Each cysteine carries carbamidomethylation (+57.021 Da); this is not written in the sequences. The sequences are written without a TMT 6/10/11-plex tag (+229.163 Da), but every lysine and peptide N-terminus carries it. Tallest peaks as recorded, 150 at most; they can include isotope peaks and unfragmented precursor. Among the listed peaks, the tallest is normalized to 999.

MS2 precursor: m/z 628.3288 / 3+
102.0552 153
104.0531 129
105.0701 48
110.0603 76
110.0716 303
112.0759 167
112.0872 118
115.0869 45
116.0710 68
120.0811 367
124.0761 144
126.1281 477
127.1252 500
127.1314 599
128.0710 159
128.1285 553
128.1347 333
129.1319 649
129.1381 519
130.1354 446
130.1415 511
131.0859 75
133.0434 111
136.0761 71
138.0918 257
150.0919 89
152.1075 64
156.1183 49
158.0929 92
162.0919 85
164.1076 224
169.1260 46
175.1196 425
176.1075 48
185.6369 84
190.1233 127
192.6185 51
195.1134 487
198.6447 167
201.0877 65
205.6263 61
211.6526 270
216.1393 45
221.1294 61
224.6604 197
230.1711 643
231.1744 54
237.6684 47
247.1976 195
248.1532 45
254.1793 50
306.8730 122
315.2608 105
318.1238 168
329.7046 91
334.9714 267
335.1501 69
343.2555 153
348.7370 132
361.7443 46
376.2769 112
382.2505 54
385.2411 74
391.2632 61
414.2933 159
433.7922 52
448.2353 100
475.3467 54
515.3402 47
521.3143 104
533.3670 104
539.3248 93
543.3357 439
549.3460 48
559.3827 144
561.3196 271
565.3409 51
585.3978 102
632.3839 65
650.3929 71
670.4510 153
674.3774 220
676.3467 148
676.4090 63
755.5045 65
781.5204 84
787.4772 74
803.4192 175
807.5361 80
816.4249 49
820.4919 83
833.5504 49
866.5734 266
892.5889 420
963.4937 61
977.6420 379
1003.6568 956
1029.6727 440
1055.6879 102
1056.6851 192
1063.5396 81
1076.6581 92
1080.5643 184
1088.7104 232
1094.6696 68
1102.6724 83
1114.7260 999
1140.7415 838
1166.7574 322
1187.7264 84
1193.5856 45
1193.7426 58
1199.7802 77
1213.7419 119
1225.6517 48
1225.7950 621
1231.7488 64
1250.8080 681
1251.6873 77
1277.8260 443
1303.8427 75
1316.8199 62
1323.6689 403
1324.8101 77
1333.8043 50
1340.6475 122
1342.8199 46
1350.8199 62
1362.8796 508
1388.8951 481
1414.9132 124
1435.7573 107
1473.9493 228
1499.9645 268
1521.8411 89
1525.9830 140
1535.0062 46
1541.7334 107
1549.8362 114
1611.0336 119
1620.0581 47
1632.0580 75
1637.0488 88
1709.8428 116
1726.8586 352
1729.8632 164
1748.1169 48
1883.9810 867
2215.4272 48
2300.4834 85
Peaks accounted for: 175.1196 y1, 335.1501 y2, 448.2353 y3, 561.3196 y4, 676.3467 y5, 1080.5643 y8, 1340.6475 y10, 343.2555 b1, 414.2933 b2, 543.3357 b3, 674.3774 b4, 803.4192 b5, 1435.7573 b10, 158.0929 y1-NH3, 318.1238 y2-NH3, 1063.5396 y8-NH3, 315.2608 a1, 515.3402 a3, 102.0552 imm. E, 104.0531 imm. M, 112.0872 imm. R-NH3, 120.0811 imm. F, 133.0434 imm. C(cam), 230.1711 whole tag, 126.1281 reporter, 127.1252 reporter, 127.1314 reporter, 128.1285 reporter, 128.1347 reporter, 129.1319 reporter, 129.1381 reporter, 130.1354 reporter, 130.1415 reporter, 231.1744 whole tag isotope
Likeliest peptide: LAEMETFRDILCR
Chance of being right: 99%
Close rivals: none
Formula: C78[13C]4H136N21[15N]O24S2
Calculated mass: 1881.9644 Da
Error: +0.1 ppm
Bonds covered: 10 of 12
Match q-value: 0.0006
Source protein: Ceramide transfer protein (CERT1, Q9Y5P4)
Protein positions: 161-173
Measured neutral mass: 1881.965 Da

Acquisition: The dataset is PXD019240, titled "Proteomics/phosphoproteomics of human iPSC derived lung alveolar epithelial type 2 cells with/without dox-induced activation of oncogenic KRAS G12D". The biological material was derived from Homo sapiens. Recorded for this sample: strain: iPSC line with NKX2-1 GFP and SFTPC tdTomato reporters; material: iPSC-derived alveolar epithelial type 2 cells; genotype: doxycycline-inducible KRAS G12D in AAVS1; extract: whole proteome; tmt mix: doxycycline vs vehicle. The digestion used trypsin. Instrument of acquisition: Q Exactive HF-X. Note that fragments of known charge are reported as if singly charged.